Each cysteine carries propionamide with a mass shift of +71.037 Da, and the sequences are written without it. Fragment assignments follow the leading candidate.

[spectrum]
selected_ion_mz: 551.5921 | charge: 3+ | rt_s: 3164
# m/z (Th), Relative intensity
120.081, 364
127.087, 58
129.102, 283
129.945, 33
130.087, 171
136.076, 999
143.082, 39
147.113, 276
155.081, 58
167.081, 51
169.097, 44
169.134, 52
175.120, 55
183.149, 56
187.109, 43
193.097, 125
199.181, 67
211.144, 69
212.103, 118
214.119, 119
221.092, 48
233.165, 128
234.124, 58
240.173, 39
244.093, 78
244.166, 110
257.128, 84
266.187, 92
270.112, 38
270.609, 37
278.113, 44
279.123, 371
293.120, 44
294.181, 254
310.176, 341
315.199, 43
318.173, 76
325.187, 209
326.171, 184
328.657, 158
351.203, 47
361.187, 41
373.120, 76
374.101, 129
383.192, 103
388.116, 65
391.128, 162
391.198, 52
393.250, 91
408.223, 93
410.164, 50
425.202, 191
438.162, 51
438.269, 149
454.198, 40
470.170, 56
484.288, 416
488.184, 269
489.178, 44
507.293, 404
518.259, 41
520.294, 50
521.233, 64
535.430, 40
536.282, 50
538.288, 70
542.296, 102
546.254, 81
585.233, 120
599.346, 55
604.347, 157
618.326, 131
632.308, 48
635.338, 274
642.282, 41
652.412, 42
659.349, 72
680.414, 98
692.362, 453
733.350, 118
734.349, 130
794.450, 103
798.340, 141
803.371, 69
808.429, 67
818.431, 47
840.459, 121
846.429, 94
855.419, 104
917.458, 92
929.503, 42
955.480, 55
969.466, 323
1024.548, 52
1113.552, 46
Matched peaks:
y1	147.11
y2	310.18
y3	425.20
y4	538.29
y5	635.34
y5(2+)	318.17
y6	692.36
y7	855.42
y9	969.47
b2	244.09
b3	391.13
b4	488.18
b5	585.23
b8	798.34
y1-H2O	129.10
y1-NH3	130.09
b3-H2O	373.12
b3-NH3	374.10
b4-H2O	470.17
b5-CH4SO	521.23
b8-CH4SO	734.35
VGG internal	214.12
GGY internal	278.11
PPV internal	294.18
PID internal	326.17
PPVG internal	351.20
GPID internal	383.19
PPVGG internal	408.22
imm(Y)	136.08
Suggested sequence: QDM[Oxidation]PPVGGYGPIDYK 99%
Mods: oxidation on M3 | Molecular formula: C74H109N17O24S | Matched intensity: 48% | Cleavages seen: 12 of 14 | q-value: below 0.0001 | Precursor neutral mass: 1651.754 Da

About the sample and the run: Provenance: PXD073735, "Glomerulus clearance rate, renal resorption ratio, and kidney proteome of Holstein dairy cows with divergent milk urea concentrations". Derived from Bos taurus. The sample: strain: German Holstein; material: kidney cortex and medulla; medium: total mixed ration, 15% crude protein. For digestion, trypsin was used. Data were collected on Q Exactive HF.